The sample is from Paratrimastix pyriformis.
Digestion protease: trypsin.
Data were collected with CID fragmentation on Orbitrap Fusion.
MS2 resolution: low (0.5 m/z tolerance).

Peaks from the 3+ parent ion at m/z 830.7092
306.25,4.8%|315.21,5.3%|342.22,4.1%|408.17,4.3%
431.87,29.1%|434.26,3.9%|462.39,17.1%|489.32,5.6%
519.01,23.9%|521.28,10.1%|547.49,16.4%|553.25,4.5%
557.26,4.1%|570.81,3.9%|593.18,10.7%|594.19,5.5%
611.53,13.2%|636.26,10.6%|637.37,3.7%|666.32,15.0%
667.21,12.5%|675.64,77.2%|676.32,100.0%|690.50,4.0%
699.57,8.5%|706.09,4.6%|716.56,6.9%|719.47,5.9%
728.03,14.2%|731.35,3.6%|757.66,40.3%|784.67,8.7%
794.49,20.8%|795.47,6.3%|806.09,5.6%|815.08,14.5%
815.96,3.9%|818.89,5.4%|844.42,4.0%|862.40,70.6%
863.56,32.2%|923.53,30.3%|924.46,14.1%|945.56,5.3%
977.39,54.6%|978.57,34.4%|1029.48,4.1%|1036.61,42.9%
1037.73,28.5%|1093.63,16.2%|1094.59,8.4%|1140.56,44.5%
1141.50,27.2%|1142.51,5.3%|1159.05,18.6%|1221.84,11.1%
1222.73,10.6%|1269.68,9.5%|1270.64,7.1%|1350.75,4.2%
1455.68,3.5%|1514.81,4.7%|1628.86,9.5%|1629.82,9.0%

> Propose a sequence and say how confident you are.
(tmt)-YC(cam)IQELGQEYDPEDSQMR, probability 0.99

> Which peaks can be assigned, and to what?
306.25 -> y_2; 434.26 -> y_3; 521.28 -> y_4; 636.26 -> y_5; 862.40 -> y_7; 431.87 -> y_7++; 977.39 -> y_8; 489.32 -> y_8++; 1140.56 -> y_9; 570.81 -> y_9++; 1269.68 -> y_10; 699.57 -> y_11++; 728.03 -> y_12++; 784.67 -> y_13++; 553.25 -> b_2; 666.32 -> b_3; 794.49 -> b_4; 923.53 -> b_5; 462.39 -> b_5++; 1036.61 -> b_6; 519.01 -> b_6++; 1093.63 -> b_7; 547.49 -> b_7++; 611.53 -> b_8++; 1350.75 -> b_9; 676.32 -> b_9++; 757.66 -> b_10++; 1628.86 -> b_11; 815.08 -> b_11++; 844.42 -> y_7-H2O; 690.50 -> y_11-H2O++; 806.09 -> b_11-H2O++; 637.37 -> y_5 isotope; 795.47 -> b_4 isotope; 924.46 -> b_5 isotope; 978.57 -> y_8 isotope; 1037.73 -> b_6 isotope; 1094.59 -> b_7 isotope; 1141.50 -> y_9 isotope; 1270.64 -> y_10 isotope; 1629.82 -> b_11 isotope

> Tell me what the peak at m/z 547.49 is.
m/z 547.49: b_7++, the first 7 residues (YCIQELG), charge 2+.

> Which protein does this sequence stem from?
Ankyrin repeat protein (PAPYR_10338, A0ABQ8U654), residues 1653 to 1670.

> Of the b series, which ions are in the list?
b2, b3, b4, b5, b6, b7, b8, b9, b10 and b11.